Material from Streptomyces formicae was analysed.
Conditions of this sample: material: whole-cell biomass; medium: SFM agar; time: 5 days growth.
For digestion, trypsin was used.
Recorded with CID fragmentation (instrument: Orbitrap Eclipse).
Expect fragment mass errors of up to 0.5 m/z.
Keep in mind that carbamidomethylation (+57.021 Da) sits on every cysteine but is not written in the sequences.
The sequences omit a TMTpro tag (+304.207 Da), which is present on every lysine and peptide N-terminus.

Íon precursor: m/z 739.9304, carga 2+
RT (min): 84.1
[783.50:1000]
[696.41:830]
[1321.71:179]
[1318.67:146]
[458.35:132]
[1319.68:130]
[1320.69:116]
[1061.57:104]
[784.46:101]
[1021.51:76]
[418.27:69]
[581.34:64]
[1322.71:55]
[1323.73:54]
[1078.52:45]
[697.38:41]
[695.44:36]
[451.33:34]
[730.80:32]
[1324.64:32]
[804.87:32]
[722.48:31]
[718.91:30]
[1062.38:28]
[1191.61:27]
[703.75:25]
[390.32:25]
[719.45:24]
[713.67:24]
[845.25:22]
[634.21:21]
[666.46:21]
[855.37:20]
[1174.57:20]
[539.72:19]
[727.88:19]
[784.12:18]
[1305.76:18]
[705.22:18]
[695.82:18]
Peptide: LYDPVEGIIR
Estimated probability: 0.99
Molecular formula: C62[13C]7H112N14[15N]2O19 | Theoretical neutral mass: 1477.8465 Da | Mass error: -0.2 ppm | Bond coverage: 6 of 9 | Order taken from the database: P4-E6, I9-R10
Fragment ions: 783.50 is y7; 696.41 is b3; 458.35 is y4; 1061.57 is y9; 1021.51 is b6; 418.27 is b1; 581.34 is b2; 1078.52 is b7; 697.38 is b3 isotope; 1062.38 is y9 isotope; 1191.61 is b8; 390.32 is a1